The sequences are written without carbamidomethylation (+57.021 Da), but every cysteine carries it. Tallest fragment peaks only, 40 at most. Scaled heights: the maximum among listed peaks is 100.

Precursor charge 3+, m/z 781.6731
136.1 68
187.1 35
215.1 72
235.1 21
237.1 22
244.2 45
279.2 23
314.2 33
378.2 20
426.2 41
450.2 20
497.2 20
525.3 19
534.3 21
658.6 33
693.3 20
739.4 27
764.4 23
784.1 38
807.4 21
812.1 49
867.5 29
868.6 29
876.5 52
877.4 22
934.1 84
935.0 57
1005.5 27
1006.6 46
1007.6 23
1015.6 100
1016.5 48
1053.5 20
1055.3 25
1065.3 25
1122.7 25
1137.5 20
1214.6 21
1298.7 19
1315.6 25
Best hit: VDVYDEGSYTCSVQ[Deamidated]TQHEPK, 80%; else VDVYDEGSYTCSVQTQ[Deamidated]HEPK, 10%
Protein: Limbic system-associated membrane protein (LSAMP, Q13449) | Location: 101-120 | Protein's organism: Homo sapiens
Fragment assignments, taking the likeliest candidate: [(136.1, "immonium Y"), (187.1, "a2"), (215.1, "b2"), (244.2, "y2"), (314.2, "b3"), (658.6, "y11^2+"), (693.3, "a6"), (739.4, "y6"), (812.1, "y14^2+"), (867.5, "y15-H2O^2+"), (868.6, "y7"), (876.5, "y15^2+"), (934.1, "y16^2+"), (1006.6, "y17-H2O^2+"), (1015.6, "y17^2+"), (1065.3, "y18^2+"), (1122.7, "y19^2+"), (1214.6, "y10"), (1315.6, "y11")]

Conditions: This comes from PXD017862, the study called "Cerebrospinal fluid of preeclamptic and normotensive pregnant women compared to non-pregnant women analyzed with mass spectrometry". Sampled organism(s): Homo sapiens. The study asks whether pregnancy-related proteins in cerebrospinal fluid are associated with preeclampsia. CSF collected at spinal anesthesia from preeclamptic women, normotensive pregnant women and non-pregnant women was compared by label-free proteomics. Recorded for this sample: material: cerebrospinal fluid; clinical group: non-pregnant. The proteins underwent trypsin digestion. These are HCD spectra acquired on Orbitrap Fusion Lumos. Expect fragment mass errors of up to 0.5 m/z.